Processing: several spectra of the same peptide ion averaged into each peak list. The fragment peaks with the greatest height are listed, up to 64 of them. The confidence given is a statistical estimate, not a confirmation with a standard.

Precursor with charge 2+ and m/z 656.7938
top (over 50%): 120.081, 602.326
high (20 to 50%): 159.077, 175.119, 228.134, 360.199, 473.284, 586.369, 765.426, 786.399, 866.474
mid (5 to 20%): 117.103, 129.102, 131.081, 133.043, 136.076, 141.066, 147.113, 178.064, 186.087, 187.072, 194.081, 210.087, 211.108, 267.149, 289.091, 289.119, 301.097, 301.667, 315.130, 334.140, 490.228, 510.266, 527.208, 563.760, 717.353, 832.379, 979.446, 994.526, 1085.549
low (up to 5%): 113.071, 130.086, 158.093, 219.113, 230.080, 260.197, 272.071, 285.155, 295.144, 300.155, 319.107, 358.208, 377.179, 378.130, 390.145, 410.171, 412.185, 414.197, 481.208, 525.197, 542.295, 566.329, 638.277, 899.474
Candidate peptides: {"DAFFDDPKSDR": "about even", "DAFFDN(+0.98)PKSDR": "less likely"}
Fragment matches under the best match: 120.081 = immonium F, 158.093 = y_1-NH3, 159.077 = a_2, 175.119 = y_1, 187.072 = b_2, 219.113 = internal AF, 267.149 = internal FF-CO, 295.144 = internal FF, 301.667 = y_5^2, 334.140 = b_3, 377.179 = y_3, 378.130 = internal FDD, 410.171 = internal FFD, 481.208 = b_4, 490.228 = y_8^2, 525.197 = internal FFDD, 563.760 = y_9^2, 602.326 = y_5, 717.353 = y_6, 832.379 = y_7, 979.446 = y_8

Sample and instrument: Derived from Escherichia coli. Fragmentation: HCD.